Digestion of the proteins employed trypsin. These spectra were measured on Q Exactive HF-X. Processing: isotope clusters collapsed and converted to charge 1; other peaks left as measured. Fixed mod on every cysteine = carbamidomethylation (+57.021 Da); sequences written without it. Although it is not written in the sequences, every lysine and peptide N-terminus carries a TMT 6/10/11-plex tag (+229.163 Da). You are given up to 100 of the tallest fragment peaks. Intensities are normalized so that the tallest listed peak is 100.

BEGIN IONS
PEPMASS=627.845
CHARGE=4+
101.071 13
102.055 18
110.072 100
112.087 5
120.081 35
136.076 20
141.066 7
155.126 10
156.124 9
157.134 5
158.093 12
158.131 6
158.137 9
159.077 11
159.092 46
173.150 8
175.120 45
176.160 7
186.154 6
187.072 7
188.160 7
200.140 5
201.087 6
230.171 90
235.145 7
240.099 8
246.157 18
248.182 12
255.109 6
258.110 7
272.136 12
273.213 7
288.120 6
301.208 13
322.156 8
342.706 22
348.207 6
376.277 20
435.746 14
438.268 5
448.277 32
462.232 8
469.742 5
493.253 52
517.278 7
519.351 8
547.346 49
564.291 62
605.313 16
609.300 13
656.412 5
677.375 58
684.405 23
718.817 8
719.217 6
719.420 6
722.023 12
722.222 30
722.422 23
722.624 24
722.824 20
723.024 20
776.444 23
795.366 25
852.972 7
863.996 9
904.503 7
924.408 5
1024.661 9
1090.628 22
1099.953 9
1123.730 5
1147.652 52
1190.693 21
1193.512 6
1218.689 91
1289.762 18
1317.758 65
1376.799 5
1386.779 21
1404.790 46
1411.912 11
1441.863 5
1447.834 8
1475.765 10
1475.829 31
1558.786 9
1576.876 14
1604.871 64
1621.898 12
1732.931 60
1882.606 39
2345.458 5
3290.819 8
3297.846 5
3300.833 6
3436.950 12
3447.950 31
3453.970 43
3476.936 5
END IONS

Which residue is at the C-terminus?
Arginine (R)

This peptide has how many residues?
It contains 22 residues.

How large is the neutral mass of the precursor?
Neutral mass: 2507.351 Da; formula: (m/z − 1.00728) × 4.

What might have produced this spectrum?
SSGSGAGKGAVSAEQVIAGFNR (99%)

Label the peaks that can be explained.
immonium Q at 101.071, immonium E at 102.055, immonium R-NH3 at 112.087, immonium F at 120.081, y1-NH3 at 158.093, y1 at 175.120, cleaved tag at 230.171, y2-NH3 at 272.136, internal SAE at 288.120, y4 at 493.253, y9 2+ at 517.278, y5 at 564.291, b5 at 605.313, y6 at 677.375, y7 at 776.444, y8 at 904.503, b8 at 1090.628, b9 at 1147.652, a10 at 1190.693, b10 at 1218.689, a11 at 1289.762, b11 at 1317.758, a12 at 1376.799, b12-H2O at 1386.779, b12 at 1404.790, a13 at 1447.834, b13 at 1475.829, a14 at 1576.876, b14 at 1604.871, b15 at 1732.931